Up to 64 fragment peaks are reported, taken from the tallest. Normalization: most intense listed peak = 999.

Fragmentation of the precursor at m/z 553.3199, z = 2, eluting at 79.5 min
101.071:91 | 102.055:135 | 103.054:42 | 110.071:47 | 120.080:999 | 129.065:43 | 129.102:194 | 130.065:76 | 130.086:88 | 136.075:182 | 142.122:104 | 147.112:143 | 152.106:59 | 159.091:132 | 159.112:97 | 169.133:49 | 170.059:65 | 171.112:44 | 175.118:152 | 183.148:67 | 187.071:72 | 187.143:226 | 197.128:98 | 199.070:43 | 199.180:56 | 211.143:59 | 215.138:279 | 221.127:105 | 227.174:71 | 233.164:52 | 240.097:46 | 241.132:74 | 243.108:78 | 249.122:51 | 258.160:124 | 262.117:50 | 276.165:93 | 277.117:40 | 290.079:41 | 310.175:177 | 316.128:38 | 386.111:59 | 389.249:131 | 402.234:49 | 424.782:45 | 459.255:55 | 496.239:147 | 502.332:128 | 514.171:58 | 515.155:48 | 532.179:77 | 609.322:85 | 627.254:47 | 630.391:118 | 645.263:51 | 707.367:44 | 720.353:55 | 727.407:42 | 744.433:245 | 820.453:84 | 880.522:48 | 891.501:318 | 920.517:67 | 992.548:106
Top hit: LTFNQLLTR
Chance of being right: 99%
Could also be: none in contention
Modifications: none; Elemental formula: C50H84N14O14; Calculated monoisotopic mass: 1104.6291 Da; Precursor mass error: -3.5 ppm; Cleavages seen: 8 of 8; Protein match: Transmembrane channel-like protein 5 (TMC5, Q6UXY8); Observed mass: 1104.625 Da; Order taken from the database: none
Ions assigned: {"101.071": "immonium Q", "120.080": "immonium F", "175.118": "y(1)", "187.143": "a(2)", "197.128": "b(2)-H2O", "199.180": "internal LL-CO", "215.138": "b(2)", "221.127": "internal TF-CO", "227.174": "internal LL", "249.122": "internal TF", "262.117": "internal FN", "276.165": "y(2)", "389.249": "y(3)", "502.332": "y(4)", "630.391": "y(5)", "727.407": "y(6)-NH3", "744.433": "y(6)", "891.501": "y(7)", "992.548": "y(8)"}
Probably mixed in: QNC(cam)ELFEQLGEYK/3 at m/z 553.25, with y(1) 147.112, b(2) 243.108, y(2) 310.175, y(4) 496.239, b(4) 532.179, y(5) 609.322, b(5) 645.263

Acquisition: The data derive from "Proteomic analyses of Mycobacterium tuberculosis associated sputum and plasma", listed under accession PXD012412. The study covers Mycobacterium tuberculosis and Homo sapiens. Proteomic survey of sputum and blood plasma from people with active tuberculosis, latent tuberculosis and healthy individuals, aiming to find biomarkers that distinguish infection outcomes. The sample: extract: FASP tryptic digest. The digesting enzyme was trypsin. Fragmentation by HCD; spectra measured on Q Exactive.